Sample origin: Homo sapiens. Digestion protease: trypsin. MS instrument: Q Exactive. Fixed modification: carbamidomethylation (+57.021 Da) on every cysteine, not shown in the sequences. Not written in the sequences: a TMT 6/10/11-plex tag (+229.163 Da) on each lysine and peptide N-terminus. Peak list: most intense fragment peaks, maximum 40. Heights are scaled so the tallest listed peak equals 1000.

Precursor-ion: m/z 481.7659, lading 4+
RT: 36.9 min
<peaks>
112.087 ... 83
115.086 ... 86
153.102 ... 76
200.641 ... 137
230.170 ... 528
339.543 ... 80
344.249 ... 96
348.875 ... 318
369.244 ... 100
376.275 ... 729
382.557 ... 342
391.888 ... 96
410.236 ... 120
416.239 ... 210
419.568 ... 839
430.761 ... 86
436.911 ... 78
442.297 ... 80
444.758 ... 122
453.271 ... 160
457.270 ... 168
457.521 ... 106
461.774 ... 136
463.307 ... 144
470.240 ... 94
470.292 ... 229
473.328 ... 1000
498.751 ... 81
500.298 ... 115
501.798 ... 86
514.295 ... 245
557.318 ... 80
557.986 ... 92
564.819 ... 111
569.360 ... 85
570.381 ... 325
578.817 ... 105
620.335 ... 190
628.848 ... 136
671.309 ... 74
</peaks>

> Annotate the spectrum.
- y2, 473.328
- y1, 376.275
- intact tag, 230.170
- y3, 570.381
- b7 3+, 348.875
- b7-NH3 2+, 514.295
- b2-NH3, 470.292
- parent-H3PO4 4+, 457.270
- b9-H3PO4 2+, 628.848
- b6 2+, 444.758
- parent-H3PO4 4+ 13C, 457.521
- b8-NH3 2+, 578.817
- b8 3+, 391.888
- b3-NH3, 569.360
- R-NH3 immonium, 112.087

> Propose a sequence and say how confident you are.
RTVNSTRET(ph)PPK
Match probability: 85%
Other contenders: RTVNS(ph)TRETPPK 10%; RTVNST(ph)RETPPK 5%

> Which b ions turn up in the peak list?
b6, b7 and b8.

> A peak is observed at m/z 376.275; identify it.
Assignment for m/z 376.275: y1, i.e. the last residue (K), charge 1+.

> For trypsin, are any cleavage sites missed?
Yes, 2; the enzyme did not cut after R1 and R7.

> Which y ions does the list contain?
y1, y2 and y3.